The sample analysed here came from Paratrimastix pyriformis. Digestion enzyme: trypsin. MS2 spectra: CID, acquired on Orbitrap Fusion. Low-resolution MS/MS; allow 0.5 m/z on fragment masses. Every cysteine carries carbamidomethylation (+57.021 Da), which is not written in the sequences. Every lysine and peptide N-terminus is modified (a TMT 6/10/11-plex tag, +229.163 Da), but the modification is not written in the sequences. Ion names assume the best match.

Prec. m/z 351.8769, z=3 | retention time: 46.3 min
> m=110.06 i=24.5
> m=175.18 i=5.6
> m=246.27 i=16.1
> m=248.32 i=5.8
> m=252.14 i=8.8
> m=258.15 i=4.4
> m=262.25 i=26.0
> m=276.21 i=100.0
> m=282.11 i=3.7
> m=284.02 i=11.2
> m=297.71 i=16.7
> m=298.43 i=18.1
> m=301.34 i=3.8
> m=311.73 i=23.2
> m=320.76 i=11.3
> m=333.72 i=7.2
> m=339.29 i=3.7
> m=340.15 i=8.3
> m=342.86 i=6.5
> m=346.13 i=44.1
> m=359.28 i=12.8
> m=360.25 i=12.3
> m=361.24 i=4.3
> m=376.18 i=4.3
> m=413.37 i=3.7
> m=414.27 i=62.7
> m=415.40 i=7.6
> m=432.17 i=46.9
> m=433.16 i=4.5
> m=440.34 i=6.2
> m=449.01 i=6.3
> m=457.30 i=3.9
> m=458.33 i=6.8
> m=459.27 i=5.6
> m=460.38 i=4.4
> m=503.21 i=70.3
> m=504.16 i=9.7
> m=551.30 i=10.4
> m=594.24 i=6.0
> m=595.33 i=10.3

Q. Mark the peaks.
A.
175.18 y1 +R
432.17 y3 +WA
503.21 y4 +A
252.14 y4^2+
320.76 y5^2+ +H
414.27 b2 +AI
551.30 b3 +H
276.21 b3^2+
311.73 b4^2+ +A
440.34 b6^2+ +WA
346.13 prec-H2O^3+
110.06 Imm-H
415.40 b2 13C
433.16 y3 13C
504.16 y4 13C

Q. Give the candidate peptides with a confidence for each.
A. AIHAWAR (confidence 99%)

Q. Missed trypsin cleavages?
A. The peptide contains none.

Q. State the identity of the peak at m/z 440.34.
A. The signal at m/z 440.34 is annotated b6^2+: the first 6 residues (AIHAWA), charge 2+.

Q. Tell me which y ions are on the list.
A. y1, y3, y4 and y5.

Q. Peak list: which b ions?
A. b2, b3, b4 and b6.